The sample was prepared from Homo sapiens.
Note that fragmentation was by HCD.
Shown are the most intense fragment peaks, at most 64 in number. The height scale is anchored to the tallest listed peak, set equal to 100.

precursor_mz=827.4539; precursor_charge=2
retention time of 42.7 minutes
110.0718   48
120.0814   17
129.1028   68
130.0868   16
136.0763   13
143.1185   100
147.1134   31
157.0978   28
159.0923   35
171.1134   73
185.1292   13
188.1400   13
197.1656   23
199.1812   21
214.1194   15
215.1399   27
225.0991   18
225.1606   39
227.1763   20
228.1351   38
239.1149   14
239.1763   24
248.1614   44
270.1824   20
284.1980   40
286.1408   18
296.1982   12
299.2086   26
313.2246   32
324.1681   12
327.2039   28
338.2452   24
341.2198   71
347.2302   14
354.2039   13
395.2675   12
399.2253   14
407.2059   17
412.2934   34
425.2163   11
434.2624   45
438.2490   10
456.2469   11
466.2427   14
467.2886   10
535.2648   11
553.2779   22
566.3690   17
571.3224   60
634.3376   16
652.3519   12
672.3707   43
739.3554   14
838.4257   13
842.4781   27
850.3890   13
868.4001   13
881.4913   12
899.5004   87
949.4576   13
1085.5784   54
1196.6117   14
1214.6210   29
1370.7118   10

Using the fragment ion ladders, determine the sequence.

Precursor at m/z 827.4539 and 2+, hence neutral mass 1652.893 Da.

Take water plus a proton (19.018) as the start and read the y series from the C-terminus:
y1 147.1134: +128.0956 = K
y2 248.1614: +101.0480 = T
y3 347.2302: +99.0688 = V
y4 434.2624: +87.0322 = S
y5 571.3224: +137.0600 = H
y6 672.3707: +101.0483 = T
y8 842.4781: +170.1074 = a mass that would fit A + V, or G + L/I
y9 899.5004: +57.0223 = G
y10 1085.5784: +186.0780 = W
y11 1214.6210: +129.0426 = E
y ion 1370.7118: +156.0908 = a mass that would fit R, or G + V
Between the last y ion and the whole peptide (MH+): 283.19 = a gap, left open

Beginning at a proton (1.007), read the b ions from the N-terminus:
b2 171.1134: +170.1061 = a mass that would fit A + V, or G + L/I
b3 284.1980: +113.0846 = L/I
b4 341.2198: +57.0218 = G

Between the cleavages of b 341.2198 and y 1214.6210, by the precursor mass: 99.07 = V

What the steps support is {170.1061}LGVEWG{170.1074}THSVTK; they leave the rest open. L stands for leucine or isoleucine, which have the same mass.

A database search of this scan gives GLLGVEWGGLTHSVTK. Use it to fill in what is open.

The gap of 170.1061 is GL, calculated 170.106.
The gap of 170.1074 is GL, calculated 170.106.
Total: 1652.889 Da calculated, 1652.893 Da from the precursor.

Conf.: 0.99
What each peak is: 110.0718 (immonium H) | 129.1028 (y1-18) | 130.0868 (y1-17) | 143.1185 (a2) | 147.1134 (y1) | 157.0978 (internal GV) | 159.0923 (immonium W) | 171.1134 (b2) | 199.1812 (internal LL-28) | 215.1399 (internal LT) | 225.0991 (internal HS) | 227.1763 (internal LL) | 228.1351 (internal GGL) | 239.1149 (internal TH) | 248.1614 (y2) | 270.1824 (internal LGV) | 284.1980 (b3) | 286.1408 (internal GVE) | 313.2246 (a4) | 324.1681 (internal HSV) | 341.2198 (b4) | 347.2302 (y3) | 399.2253 (internal LGVE) | 425.2163 (internal THSV) | 434.2624 (y4) | 571.3224 (y5) | 672.3707 (y6) | 842.4781 (y8) | 881.4913 (y9-18) | 899.5004 (y9) | 1085.5784 (y10) | 1196.6117 (y11-18) | 1214.6210 (y11) | 1370.7118 (y13)